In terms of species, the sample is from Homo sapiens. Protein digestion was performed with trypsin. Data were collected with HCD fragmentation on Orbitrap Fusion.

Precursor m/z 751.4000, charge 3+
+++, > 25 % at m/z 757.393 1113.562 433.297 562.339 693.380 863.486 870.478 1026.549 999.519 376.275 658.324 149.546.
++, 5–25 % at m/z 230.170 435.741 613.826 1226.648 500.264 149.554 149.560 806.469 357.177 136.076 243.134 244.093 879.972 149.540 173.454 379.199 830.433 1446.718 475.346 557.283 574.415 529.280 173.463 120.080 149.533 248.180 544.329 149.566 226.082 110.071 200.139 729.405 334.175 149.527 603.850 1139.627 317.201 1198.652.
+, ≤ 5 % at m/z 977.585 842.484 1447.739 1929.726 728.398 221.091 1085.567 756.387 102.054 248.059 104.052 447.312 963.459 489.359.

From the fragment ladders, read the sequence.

The precursor is at m/z 751.4000, its charge is 3+, and its neutral mass is 2251.178 Da.

y fragments, read from the C-terminus, starting with one water and one proton (19.018):
y1 376.275: +357.257 = K(+229.16)
y2 433.297: +57.022 = G
y3 562.339: +129.042 = E
y4 693.380: +131.041 = M
y5 806.469: +113.089 = L/I
y6 863.486: +57.017 = G
y7 1026.549: +163.063 = Y
y8 1139.627: +113.078 = L/I
Intact peptide (MH+) less the final y ion: 1112.56 = an unassigned stretch

b series, N-terminal residue first, counted from a proton (1.007):
b1 317.201: +316.194 = S with the terminal +229.16
b3 529.280: +212.079 = a gap that may be D + P (this step gives no order)
b4 658.324: +129.044 = E
b5 757.393: +99.069 = V
b6 870.478: +113.085 = L/I
b7 999.519: +129.041 = E
b8 1113.562: +114.043 = N
b9 1226.648: +113.086 = L/I
b11 1446.718: +220.070 = a gap that may be G + Y (this step gives no order)

Sequence with mass gaps: [+229.1629]-S<212.079>EVLENLYGLMEGK[+229.1629]. Leu and Ile weigh the same, so both are written L.

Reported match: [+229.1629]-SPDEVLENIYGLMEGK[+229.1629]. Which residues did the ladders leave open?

212.079: PD, 212.080 by calculation
Its calculated mass is 2251.181 Da, and the precursor gives 2251.178.

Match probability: 99%
Explained peaks:
* 102.054 = imm(E)
* 104.052 = imm(M)
* 136.076 = imm(Y)
* 221.091 = YG internal
* 226.082 = EN-H2O internal
* 230.170 = cleaved tag
* 243.134 = LE internal
* 244.093 = EN internal
* 317.201 = b1+
* 334.175 = IYG internal
* 357.177 = LEN internal
* 376.275 = y1+
* 433.297 = y2+
* 529.280 = b3+
* 544.329 = y3-H2O+
* 562.339 = y3+
* 658.324 = b4+
* 693.380 = y4+
* 757.393 = b5+
* 806.469 = y5+
* 842.484 = a6+
* 863.486 = y6+
* 870.478 = b6+
* 999.519 = b7+
* 1026.549 = y7+
* 1085.567 = a8+
* 1113.562 = b8+
* 1139.627 = y8+
* 1198.652 = a9+
* 1226.648 = b9+
* 1446.718 = b11+